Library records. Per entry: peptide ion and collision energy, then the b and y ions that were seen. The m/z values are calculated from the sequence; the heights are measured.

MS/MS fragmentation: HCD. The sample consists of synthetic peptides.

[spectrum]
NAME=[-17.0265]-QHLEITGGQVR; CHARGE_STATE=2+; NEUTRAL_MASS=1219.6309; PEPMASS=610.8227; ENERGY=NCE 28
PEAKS
- 617.337|100 [y6]
- 491.225|78 [b4]
- 249.098|67 [b2]
- 730.421|51 [y7]
- 859.463|46 [y8]
- 362.182|43 [b3]
- 516.289|38 [y5]
- 604.309|29 [b5]
- 972.547|26 [y9]
- 175.119|8 [y1]
- 459.267|6 [y4]
- 705.357|4 [b6]
- 274.187|3 [y2]
- 762.378|2 [b7]
- 947.458|2 [b9]
- 1046.526|2 [b10]
- 402.246|1 [y3]
- 486.777|1 [y9²⁺]

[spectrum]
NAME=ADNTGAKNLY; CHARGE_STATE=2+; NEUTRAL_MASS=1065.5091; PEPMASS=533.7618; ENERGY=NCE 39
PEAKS
- 182.081|100 [y1]
- 187.071|39 [b2]
- 772.358|14 [b8]
- 537.303|13 [y4]
- 301.114|11 [b3]
- 665.362|11 [y6]
- 295.165|10 [y2]
- 409.208|7 [y3]
- 402.162|6 [b4]
- 608.340|5 [y5]
- 304.674|4 [y5²⁺]
- 530.221|4 [b6]
- 658.315|4 [b7]
- 766.409|3 [y7]
- 459.183|2 [b5]
- 880.452|2 [y8]
- 885.442|2 [b9]

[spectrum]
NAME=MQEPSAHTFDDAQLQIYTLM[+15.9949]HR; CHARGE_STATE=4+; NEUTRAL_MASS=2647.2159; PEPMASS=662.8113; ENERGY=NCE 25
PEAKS
- 754.032|100 [y19³⁺]
- 260.106|68 [b2]
- 836.408|61 [y6]
- 797.046|58 [y20³⁺]
- 729.801|32 [b13²⁺]
- 949.492|32 [y7]
- 389.149|29 [b3]
- 673.345|26 [y5]
- 839.732|23 [y21³⁺]
- 786.343|16 [b14²⁺]
- 934.454|16 [y15²⁺]
- 1077.551|13 [y8]
- 418.708|10 [y6²⁺]
- 475.250|10 [y7²⁺]
- 572.297|10 [y4]
- 665.772|10 [b12²⁺]
- 850.373|10 [b15²⁺]
- 883.930|10 [y14²⁺]
- 1130.544|6 [y19²⁺]
- 459.213|3 [y3]
- 539.279|3 [y8²⁺]
- 595.821|3 [y9²⁺]
- 752.882|3 [y12²⁺]
- 810.396|3 [y13²⁺]